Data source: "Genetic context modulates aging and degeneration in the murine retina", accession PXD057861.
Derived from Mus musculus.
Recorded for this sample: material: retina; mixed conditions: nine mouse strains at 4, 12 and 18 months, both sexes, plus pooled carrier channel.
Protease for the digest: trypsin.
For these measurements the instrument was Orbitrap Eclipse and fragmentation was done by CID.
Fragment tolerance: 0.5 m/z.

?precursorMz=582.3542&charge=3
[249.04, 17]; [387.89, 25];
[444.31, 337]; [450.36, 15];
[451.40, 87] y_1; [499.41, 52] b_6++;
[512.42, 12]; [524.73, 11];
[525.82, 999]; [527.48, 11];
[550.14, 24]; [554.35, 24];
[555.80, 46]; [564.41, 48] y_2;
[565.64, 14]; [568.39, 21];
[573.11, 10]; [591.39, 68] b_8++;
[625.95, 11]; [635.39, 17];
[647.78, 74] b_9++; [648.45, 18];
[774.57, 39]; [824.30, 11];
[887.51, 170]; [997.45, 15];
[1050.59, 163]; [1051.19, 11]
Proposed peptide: (+304.21)-PFSDFVLALK(+304.21), probability 0.90
Error: -0.7 ppm | Source protein: Mitochondrial chaperone BCS1 (Bcs1l, Q9CZP5) | Species: Mus musculus | Measured neutral mass: 1744.041 Da | Order taken from the database: P1-V6, L7-A8